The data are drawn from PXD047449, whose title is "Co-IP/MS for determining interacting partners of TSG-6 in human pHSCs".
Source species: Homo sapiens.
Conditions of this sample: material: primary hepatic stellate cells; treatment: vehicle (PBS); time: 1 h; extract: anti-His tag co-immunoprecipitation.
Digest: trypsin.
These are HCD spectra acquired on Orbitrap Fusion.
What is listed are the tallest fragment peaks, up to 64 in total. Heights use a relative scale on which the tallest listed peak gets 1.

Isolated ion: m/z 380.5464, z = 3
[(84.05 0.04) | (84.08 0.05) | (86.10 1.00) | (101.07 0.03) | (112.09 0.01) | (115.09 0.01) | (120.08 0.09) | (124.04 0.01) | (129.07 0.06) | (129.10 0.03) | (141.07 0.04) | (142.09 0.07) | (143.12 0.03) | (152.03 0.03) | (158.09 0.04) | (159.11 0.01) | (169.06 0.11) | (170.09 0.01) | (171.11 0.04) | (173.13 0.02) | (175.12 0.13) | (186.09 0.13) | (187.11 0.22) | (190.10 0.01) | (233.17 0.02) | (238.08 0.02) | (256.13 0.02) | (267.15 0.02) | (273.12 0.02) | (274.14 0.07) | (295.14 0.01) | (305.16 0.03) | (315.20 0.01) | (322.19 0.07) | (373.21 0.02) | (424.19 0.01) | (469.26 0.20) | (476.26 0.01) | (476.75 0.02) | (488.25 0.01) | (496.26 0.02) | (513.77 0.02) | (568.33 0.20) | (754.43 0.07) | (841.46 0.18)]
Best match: IGQSK(+58.01)VFFR - leaning, 75%
Precursor neutral mass: 1138.617 Da
Marked peaks: 175.12 y1 +R, 322.19 y2 +F, 469.26 y3 +F, 568.33 y4 +V, 754.43 y5 +K(+58.01), 841.46 y6 +S, 513.77 y8²⁺ +GQ, 171.11 b2 +IG, 158.09 y1-NH3, 305.16 y2-NH3, 476.26 y7-H2O²⁺, 476.75 y7-NH3²⁺, 143.12 a2, 186.09 GQ internal, 256.13 SK(+58.01)-H2O internal, 267.15 FF-CO internal, 273.12 GQS internal, 274.14 SK(+58.01) internal, 295.14 FF internal, 373.21 SK(+58.01)V internal, 84.05 imm. Q-NH3, 86.10 imm. L/I, 101.07 imm. Q, 112.09 imm. R-NH3, 120.08 imm. F